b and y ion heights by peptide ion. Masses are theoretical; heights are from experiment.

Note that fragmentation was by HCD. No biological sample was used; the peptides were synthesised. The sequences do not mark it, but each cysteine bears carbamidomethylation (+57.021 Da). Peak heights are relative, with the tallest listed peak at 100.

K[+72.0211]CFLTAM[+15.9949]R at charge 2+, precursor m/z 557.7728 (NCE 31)
175.119 100 "y1",
304.165 7 "y5^2",
322.154 5 "y2",
361.154 2 "b2",
393.191 24 "y3",
457.715 13 "y7^2",
494.239 75 "y4",
607.323 45 "y5",
754.392 93 "y6",
914.422 1 "y7"

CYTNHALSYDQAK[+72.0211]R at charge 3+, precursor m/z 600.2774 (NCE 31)
175.119 66 "y1",
223.640 1 "y3^2",
345.182 2 "y5^2",
375.235 21 "y2",
430.690 21 "b7^2",
446.272 55 "y3",
470.230 6 "y7^2",
474.206 4 "b8^2",
574.331 97 "y4",
613.251 2 "b10^2",
630.820 17 "y10^2",
687.842 1 "y11^2",
689.358 100 "y5",
738.365 17 "y12^2",
747.288 3 "b6",
812.857 1 "b13^2",
819.897 6 "y13^2",
852.421 38 "y6",
939.453 76 "y7",
947.404 1 "b8",
1052.537 39 "y8",
1123.574 13 "y9",
1260.633 2 "y10"

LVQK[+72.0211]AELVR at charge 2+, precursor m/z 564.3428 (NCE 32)
175.119 100 "y1",
213.160 29 "b2",
274.187 9 "y2",
294.179 1 "y5^2",
341.218 9 "b3",
387.271 18 "y3",
458.267 18 "y7^2",
477.287 1 "b8^2",
507.801 6 "y8^2",
516.314 18 "y4",
541.334 2 "b4",
587.351 49 "y5",
612.372 1 "b5",
787.467 49 "y6",
854.498 2 "b7",
915.526 75 "y7",
1014.594 4 "y8"

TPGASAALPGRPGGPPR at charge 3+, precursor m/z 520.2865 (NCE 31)
175.119 11 "y1",
199.108 18 "b2",
256.129 17 "b3",
272.172 3 "y2",
290.664 2 "y6^2",
327.166 13 "b4",
369.224 1 "y3",
414.198 1 "b5",
426.246 4 "y4",
445.751 28 "y9^2",
483.267 1 "y5",
490.270 2 "b11^2",
502.293 23 "y10^2",
537.812 30 "y11^2",
556.273 4 "b7",
567.307 1 "b13^2",
573.331 34 "y12^2",
580.320 5 "y6",
616.847 55 "y13^2",
644.344 1 "b15^2",
652.365 24 "y14^2",
669.357 1 "b8",
680.876 100 "y15^2",
729.402 24 "y16^2",
890.495 1 "y9",
1003.580 1 "y10"

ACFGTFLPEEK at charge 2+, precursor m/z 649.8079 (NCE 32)
147.113 11 "y1",
232.075 67 "b2",
276.155 22 "y2",
379.143 3 "b3",
405.198 5 "y3",
432.229 2 "y7^2",
436.165 1 "b4",
460.740 1 "y8^2",
502.251 100 "y4",
614.289 5 "y10^2",
615.335 12 "y5",
684.281 1 "b6",
762.403 13 "y6",
797.365 1 "b7",
863.451 10 "y7",
920.472 21 "y8",
1067.541 32 "y9",
1227.571 1 "y10"

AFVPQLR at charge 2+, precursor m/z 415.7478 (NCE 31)
175.119 8 "y1",
219.113 56 "b2",
257.161 17 "y4^2",
288.203 2 "y2",
306.695 3 "y5^2",
318.181 2 "b3",
415.234 13 "b4",
416.262 34 "y3",
513.314 100 "y4",
612.383 27 "y5",
656.377 1 "b6",
759.451 2 "y6"

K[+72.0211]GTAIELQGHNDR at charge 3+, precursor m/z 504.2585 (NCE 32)
175.119 91 "y1",
180.100 2 "b3^2",
258.145 48 "b2",
271.128 36 "y4^2",
272.160 23 "b5^2",
290.146 13 "y2",
299.638 20 "y5^2",
359.193 27 "b3",
363.668 13 "y6^2",
404.189 13 "y3",
420.210 12 "y7^2",
430.230 21 "b4",
484.731 21 "y8^2",
541.248 60 "y4",
543.314 3 "b5",
576.791 9 "y10^2",
598.269 100 "y5",
611.315 6 "b11^2",
627.315 54 "y11^2",
655.826 29 "y12^2",
672.356 38 "b6",
726.328 27 "y6",
785.440 4 "b7",
839.412 76 "y7",
968.454 14 "y8"

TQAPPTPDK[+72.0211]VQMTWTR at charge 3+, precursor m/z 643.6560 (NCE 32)
175.119 87 "y1",
230.114 100 "b2",
231.627 3 "y3^2",
276.167 25 "y2",
301.151 75 "b3",
398.203 17 "b4",
411.700 3 "y6^2",
461.234 8 "y7^2",
563.294 40 "y4",
596.304 42 "b6",
667.332 5 "y10^2",
694.334 35 "y5",
717.856 14 "y11^2",
766.382 14 "y12^2",
808.384 9 "b8",
814.909 40 "y13^2",
822.393 35 "y6",
827.401 39 "b14^2",
850.427 3 "y14^2",
921.461 20 "y7",
1107.568 2 "b10",
1121.577 4 "y8",
1531.757 2 "y12"

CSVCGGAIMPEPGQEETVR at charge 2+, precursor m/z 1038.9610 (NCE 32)
175.119 7 "y1",
248.070 5 "b2",
274.187 2 "y2",
347.138 11 "b3",
504.278 6 "y4",
507.169 4 "b4",
564.190 1 "b5",
633.320 1 "y5",
692.249 10 "b7",
761.379 7 "y6",
805.333 17 "b8",
818.400 2 "y7",
865.895 5 "y16^2",
915.453 38 "y8",
936.374 6 "b9",
1044.496 2 "y9",
1141.548 100 "y10",
1272.589 27 "y11",
1385.673 5 "y12",
1456.710 6 "y13",
1513.732 2 "y14",
1570.753 10 "y15",
1730.784 4 "y16",
1829.852 1 "y17"

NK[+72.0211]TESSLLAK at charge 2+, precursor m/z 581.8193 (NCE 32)
147.113 74 "y1",
218.150 36 "y2",
315.166 99 "b2",
331.234 27 "y3",
374.216 9 "y7^2",
444.318 4 "y4",
473.248 6 "b8^2",
524.798 9 "y9^2",
531.350 21 "y5",
545.257 10 "b4",
618.382 17 "y6",
719.321 1 "b6",
747.425 29 "y7",
832.405 1 "b7",
848.472 100 "y8",
945.489 1 "b8",
1048.589 1 "y9"

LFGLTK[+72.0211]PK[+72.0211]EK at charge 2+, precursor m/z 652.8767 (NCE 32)
147.113 30 "y1",
261.160 42 "b2",
276.155 13 "y2",
318.181 50 "b3",
366.718 5 "b6^2",
437.748 6 "y6^2",
476.271 8 "y3",
494.290 6 "y7^2",
573.324 100 "y4",
579.824 1 "b9^2",
596.335 2 "y9^2",
732.429 2 "b6",
773.440 34 "y5",
874.488 56 "y6",
987.572 8 "y7",
1044.594 72 "y8",
1191.662 6 "y9"

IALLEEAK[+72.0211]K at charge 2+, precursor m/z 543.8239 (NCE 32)
147.113 10 "y1",
185.128 100 "b2",
298.213 29 "b3",
347.229 19 "y2",
395.221 2 "y6^2",
411.297 2 "b4",
418.266 11 "y3",
451.763 7 "y7^2",
487.282 1 "y8^2",
540.339 1 "b5",
547.309 21 "y4",
669.382 1 "b6",
676.351 67 "y5",
789.435 59 "y6",
902.519 46 "y7",
973.556 27 "y8"

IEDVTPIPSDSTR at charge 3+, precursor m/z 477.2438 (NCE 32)
175.119 14 "y1",
243.134 3 "b2",
276.167 2 "y2",
331.659 20 "y6^2",
358.161 5 "b3",
363.199 12 "y3",
388.201 1 "y7^2",
436.727 1 "y8^2",
457.229 3 "b4",
478.226 100 "y4",
558.277 12 "b5",
565.258 17 "y5",
655.330 7 "b6",
662.310 31 "y6",
768.414 7 "b7",
775.394 1 "y7"